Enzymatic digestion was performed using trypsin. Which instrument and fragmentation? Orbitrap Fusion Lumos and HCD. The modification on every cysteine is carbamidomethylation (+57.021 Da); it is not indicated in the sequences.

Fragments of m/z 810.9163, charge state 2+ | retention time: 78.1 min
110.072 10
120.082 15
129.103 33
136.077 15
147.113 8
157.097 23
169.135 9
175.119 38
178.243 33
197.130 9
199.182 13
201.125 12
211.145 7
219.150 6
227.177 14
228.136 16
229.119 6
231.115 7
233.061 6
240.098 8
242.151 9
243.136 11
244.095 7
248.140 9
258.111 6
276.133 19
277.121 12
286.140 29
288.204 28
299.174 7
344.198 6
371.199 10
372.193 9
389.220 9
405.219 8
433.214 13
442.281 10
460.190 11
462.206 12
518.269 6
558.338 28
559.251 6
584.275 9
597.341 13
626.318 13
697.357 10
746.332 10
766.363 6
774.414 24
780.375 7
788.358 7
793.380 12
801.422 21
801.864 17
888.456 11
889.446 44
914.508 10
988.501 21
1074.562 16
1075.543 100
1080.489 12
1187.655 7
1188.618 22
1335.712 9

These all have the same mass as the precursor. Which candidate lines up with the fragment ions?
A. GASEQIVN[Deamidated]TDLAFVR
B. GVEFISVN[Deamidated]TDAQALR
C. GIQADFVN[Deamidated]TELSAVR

B - GVEFISVN[Deamidated]TDAQALR.

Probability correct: 99%
Fragment assignments: 175.119 = y1; 288.204 = y2; 558.338 = y5; 774.414 = y7; 889.446 = y8; 988.501 = y9; 1075.543 = y10; 1188.618 = y11; 1335.712 = y12; 157.097 = b2; 286.140 = b3; 433.214 = b4; 129.103 = a2; 201.125 = IS internal; 229.119 = VE internal; 277.121 = EF internal; 120.082 = imm. F